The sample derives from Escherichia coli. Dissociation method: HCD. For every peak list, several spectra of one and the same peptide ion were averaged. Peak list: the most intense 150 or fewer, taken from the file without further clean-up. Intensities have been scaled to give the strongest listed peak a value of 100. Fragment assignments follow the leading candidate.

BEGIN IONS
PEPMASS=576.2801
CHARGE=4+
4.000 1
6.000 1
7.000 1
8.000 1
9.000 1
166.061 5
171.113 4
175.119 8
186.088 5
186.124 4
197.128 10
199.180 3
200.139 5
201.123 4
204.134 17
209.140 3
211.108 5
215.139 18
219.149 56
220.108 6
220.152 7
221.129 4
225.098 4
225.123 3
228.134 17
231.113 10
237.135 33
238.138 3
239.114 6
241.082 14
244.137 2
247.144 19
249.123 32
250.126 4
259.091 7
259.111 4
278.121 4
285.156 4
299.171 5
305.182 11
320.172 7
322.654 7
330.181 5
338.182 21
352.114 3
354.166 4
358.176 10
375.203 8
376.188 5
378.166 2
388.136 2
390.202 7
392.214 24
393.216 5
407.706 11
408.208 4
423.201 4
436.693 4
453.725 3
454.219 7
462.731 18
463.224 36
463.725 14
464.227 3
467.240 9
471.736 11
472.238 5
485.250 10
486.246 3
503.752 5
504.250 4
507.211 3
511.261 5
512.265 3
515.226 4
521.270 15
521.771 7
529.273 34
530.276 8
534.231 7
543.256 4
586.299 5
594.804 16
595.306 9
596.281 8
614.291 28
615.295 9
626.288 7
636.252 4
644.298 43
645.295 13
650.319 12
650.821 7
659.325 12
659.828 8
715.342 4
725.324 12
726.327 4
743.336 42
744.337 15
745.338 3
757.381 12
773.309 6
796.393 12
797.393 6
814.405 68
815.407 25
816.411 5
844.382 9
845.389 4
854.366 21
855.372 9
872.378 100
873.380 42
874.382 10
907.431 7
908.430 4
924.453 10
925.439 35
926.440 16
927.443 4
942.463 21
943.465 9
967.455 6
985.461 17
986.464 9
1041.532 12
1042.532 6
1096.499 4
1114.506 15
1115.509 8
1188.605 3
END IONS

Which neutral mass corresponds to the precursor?
First m/z − 1.00728, then × 4: 2301.091 Da.

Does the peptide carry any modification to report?
Yes. Modification entry: deamidation on N15.

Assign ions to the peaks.
mz,ion
171.113,internal-GL
186.088,internal-QG
186.124,y2-H2O
200.139,internal-VQ-CO
204.134,y2
209.140,a2
219.149,internal-FV-CO
220.152,internal-FV-CO isotope
221.129,internal-TF-CO
225.098,internal-HS
228.134,internal-VQ
231.113,internal-TF-H2O
237.135,b2
238.138,b2 isotope
239.114,internal-HT
241.082,internal-EE-H2O
247.144,internal-FV
249.123,internal-TF
250.126,internal-TF isotope
259.091,internal-EE
285.156,internal-VQG
299.171,internal-QGL
305.182,y3
320.172,b3-H2O
322.654,y6^2
338.182,b3
358.176,internal-EFV-H2O
375.203,internal-FVQ
376.188,internal-EFV
378.166,internal-TFE
388.136,internal-EEE
390.202,internal-IEF
392.214,y4
393.216,y4 isotope
407.706,y8^2
408.208,y8^2 isotope
423.201,internal-GLN(+0.98)H
436.693,b7^2
462.731,y9-H2O^2
463.224,y9-NH3^2
463.725,y9-NH3^2 isotope
464.227,y9-NH3^2 2nd isotope
467.240,b4-H2O
471.736,y9^2
472.238,y9^2 isotope
485.250,b4
486.246,b4 isotope
504.250,internal-EFVQ
507.211,internal-TFEE
511.261,y5-H2O
512.265,y5-H2O isotope
515.226,internal-HTFE
521.270,y10^2
521.771,y10^2 isotope
529.273,y5
530.276,y5 isotope
586.299,a5
594.804,y11^2
595.306,y11^2 isotope
596.281,b5-H2O
614.291,b5
615.295,b5 isotope
626.288,y6-H2O
644.298,y6
645.295,y6 isotope
650.319,y12-H2O^2
650.821,y12-H2O^2 isotope
659.325,y12^2
659.828,y12^2 isotope
715.342,a6
725.324,b6-H2O
726.327,b6-H2O isotope
743.336,b6
744.337,b6 isotope
745.338,b6 2nd isotope
757.381,y7
796.393,y8-H2O
797.393,y8-H2O isotope
814.405,y8
815.407,y8 isotope
816.411,y8 2nd isotope
844.382,a7
845.389,a7 isotope
854.366,b7-H2O
855.372,b7-H2O isotope
872.378,b7
873.380,b7 isotope
874.382,b7 2nd isotope
924.453,y9-H2O
925.439,y9-NH3
926.440,y9-NH3 isotope
927.443,y9-NH3 2nd isotope
942.463,y9
943.465,y9 isotope
967.455,b8-H2O
985.461,b8
986.464,b8 isotope
1041.532,y10
1042.532,y10 isotope
1096.499,b9-H2O
1114.506,b9
1115.509,b9 isotope
1188.605,y11

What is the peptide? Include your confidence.
- VHTFEEEIEFVQGLN(+0.98)HSTGK: high, 99%

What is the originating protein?
Glycerophosphodiester phosphodiesterase, periplasmic (glpQ, P09394), residues 145 to 164.

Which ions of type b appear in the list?
b2, b3, b4, b5, b6, b7, b8 and b9.

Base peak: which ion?
The ion observed at m/z 872.378 is b7. It represents the first 7 residues (VHTFEEE), charge 1+.